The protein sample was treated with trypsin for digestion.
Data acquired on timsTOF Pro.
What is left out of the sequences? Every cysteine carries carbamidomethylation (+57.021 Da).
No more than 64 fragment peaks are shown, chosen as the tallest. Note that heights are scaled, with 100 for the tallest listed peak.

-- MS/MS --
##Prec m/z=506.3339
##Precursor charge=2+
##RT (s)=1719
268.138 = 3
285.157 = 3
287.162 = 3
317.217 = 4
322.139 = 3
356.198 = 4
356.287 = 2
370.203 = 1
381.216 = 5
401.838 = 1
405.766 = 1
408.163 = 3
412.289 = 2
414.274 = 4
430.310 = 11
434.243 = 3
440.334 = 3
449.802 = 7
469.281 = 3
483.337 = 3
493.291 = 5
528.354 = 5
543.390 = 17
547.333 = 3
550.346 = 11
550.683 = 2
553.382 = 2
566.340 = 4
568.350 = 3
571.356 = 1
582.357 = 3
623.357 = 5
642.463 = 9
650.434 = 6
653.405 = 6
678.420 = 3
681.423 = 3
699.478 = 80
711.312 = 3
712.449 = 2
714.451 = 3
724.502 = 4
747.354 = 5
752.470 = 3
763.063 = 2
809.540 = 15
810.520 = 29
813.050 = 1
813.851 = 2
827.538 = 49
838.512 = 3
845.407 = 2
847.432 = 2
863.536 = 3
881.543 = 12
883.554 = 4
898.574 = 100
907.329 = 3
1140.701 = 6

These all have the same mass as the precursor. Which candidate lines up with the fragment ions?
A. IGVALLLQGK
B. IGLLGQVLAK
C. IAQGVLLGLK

C, sequence IAQGVLLGLK.

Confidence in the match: confident
Identified fragments: 285.157 (int. QGV) | 317.217 (y3) | 370.203 (b4) | 414.274 (y8++) | 430.310 (y4) | 469.281 (b5) | 543.390 (y5) | 582.357 (b6) | 642.463 (y6) | 678.420 (b7-NH3) | 699.478 (y7) | 752.470 (b8) | 810.520 (y8-NH3) | 827.538 (y8) | 881.543 (y9-NH3) | 898.574 (y9)